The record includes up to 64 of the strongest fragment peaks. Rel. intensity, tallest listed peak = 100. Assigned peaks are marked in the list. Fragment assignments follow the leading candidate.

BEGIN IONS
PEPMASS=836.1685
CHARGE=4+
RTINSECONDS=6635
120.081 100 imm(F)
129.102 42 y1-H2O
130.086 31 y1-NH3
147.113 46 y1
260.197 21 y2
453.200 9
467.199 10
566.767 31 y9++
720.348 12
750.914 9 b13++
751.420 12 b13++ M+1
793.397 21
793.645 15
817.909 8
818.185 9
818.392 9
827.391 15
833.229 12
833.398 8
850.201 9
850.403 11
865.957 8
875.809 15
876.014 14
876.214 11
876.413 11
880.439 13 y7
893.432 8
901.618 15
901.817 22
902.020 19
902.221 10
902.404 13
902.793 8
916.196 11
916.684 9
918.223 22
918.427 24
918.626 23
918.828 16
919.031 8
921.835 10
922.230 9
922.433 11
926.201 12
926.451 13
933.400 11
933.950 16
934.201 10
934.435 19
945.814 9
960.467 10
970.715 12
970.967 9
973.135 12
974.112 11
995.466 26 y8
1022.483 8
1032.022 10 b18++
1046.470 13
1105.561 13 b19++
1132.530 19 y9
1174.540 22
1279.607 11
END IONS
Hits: {"NPNLPRLVRPEVDVMC(cam)TAFHDNEETFLK": "90%"}
Modified residues: carbamidomethylation on C16 | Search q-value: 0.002

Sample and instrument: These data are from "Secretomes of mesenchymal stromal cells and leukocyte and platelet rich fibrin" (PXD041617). Sample organism: Homo sapiens. Digestion of the proteins employed trypsin. Acquisition details: instrument LTQ Orbitrap Elite, fragmentation HCD.